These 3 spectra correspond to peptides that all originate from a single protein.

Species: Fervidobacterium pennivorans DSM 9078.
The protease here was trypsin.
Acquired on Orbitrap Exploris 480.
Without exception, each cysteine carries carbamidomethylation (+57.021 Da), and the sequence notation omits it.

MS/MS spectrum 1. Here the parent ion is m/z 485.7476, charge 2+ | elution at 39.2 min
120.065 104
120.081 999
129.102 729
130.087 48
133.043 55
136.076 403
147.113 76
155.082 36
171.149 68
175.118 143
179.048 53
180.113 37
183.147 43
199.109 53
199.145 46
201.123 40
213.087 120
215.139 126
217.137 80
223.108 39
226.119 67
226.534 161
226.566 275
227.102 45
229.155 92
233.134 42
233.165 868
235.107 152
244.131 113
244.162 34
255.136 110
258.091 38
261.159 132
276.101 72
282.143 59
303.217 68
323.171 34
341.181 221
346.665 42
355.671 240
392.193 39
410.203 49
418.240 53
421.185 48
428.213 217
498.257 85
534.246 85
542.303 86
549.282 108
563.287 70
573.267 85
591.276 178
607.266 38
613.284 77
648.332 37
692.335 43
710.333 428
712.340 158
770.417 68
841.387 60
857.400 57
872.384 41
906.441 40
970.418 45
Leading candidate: IFPDKSYT (confidence 98%)
Peaks accounted for:
ion	m/z
y1	120.065
F immonium	120.081
Y immonium	136.076
PD internal	213.087
a2	233.165
b2	261.159
PDK internal	341.181
y6-H2O 2+	346.665
y6 2+	355.671
PDKS internal	428.213
y4	498.257
PDKSY internal	591.276
y5	613.284
y6	710.333
y7	857.400

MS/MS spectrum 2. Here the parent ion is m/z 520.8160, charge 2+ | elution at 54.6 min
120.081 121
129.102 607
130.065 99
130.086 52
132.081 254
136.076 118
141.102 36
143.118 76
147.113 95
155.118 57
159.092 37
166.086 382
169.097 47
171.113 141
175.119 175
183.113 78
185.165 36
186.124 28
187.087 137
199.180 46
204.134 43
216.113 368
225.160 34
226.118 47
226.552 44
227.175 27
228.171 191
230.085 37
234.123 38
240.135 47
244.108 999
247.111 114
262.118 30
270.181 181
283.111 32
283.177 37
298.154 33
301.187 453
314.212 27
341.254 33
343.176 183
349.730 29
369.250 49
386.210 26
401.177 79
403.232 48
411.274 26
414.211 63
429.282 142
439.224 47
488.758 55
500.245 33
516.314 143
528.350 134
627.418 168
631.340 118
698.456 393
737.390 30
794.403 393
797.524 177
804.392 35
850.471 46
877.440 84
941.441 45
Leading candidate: GWVAVVKPGK (confidence 99%)
Peaks accounted for:
ion	m/z
y1-H2O	129.102
y1-NH3	130.086
VA-CO internal	143.118
y1	147.113
W immonium	159.092
VA internal	171.113
y2-H2O	186.124
y2	204.134
a2	216.113
VK internal	228.171
b2	244.108
VAV internal	270.181
y3-H2O	283.177
y3	301.187
y6 2+	314.212
b3	343.176
y7 2+	349.730
VAVV internal	369.250
y4-H2O	411.274
b4	414.211
y4	429.282
y5	528.350
y6	627.418
y7	698.456
y8	797.524

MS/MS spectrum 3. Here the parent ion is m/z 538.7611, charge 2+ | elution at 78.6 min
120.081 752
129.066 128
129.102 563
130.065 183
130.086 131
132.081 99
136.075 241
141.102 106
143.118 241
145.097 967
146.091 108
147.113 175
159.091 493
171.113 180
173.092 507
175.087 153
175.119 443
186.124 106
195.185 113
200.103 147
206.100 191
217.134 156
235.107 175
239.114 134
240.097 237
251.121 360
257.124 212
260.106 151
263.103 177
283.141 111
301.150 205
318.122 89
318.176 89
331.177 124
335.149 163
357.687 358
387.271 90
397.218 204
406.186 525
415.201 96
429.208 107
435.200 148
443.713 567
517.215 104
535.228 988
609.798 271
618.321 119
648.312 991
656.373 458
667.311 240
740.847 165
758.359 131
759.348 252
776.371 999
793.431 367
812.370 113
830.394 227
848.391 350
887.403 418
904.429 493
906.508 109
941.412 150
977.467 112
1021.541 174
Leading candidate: TAQQIEACR (confidence 99%)
Peaks accounted for:
ion	m/z
a2	145.097
b2	173.092
y1	175.119
AQ internal	200.103
QQ internal	257.124
b3-H2O	283.141
b3	301.150
y2-NH3	318.122
y2	335.149
y3	406.186
b4	429.208
y7-H2O 2+	443.713
y4-H2O	517.215
y4	535.228
y5	648.312
y6-H2O	758.359
y6-NH3	759.348
y6	776.371
y7-NH3	887.403
y7	904.429

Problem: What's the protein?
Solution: Large ribosomal subunit protein uL16 (rplP, H9UD90).

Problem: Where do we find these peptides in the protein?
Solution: TAQQIEACR (43-51), IFPDKSYT (68-75), GWVAVVKPGK (92-101).

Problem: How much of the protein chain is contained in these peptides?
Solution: Of 142 residues, they cover 27 (19%).